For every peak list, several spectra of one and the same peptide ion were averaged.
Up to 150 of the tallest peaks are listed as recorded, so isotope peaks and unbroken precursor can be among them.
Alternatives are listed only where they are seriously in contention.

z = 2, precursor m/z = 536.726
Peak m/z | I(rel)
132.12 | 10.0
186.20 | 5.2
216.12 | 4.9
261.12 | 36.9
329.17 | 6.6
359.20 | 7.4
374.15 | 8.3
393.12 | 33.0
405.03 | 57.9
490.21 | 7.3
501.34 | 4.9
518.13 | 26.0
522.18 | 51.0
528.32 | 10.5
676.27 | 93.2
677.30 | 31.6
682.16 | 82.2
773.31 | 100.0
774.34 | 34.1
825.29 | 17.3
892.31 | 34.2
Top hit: YNLC[Carbamidomethyl]EDMK - probable, 90%
Modified residues: carbamidomethylation on C4; Elemental formula: C44H69N11O16S2; Theoretical neutral mass: 1071.4365 Da; Bonds covered: 3 of 7; Order not fixed by the main ion series: Y1-L3, D6-K8
Fragment annotation:
682.16	y5
522.18	y4
261.12	b2-NH3 or y2-NH3
393.12	y3
374.15	b3-NH3

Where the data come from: This one is from Zea mays. The method of fragmentation was HCD. Fragments were measured at unit resolution, so match them within 0.5 m/z.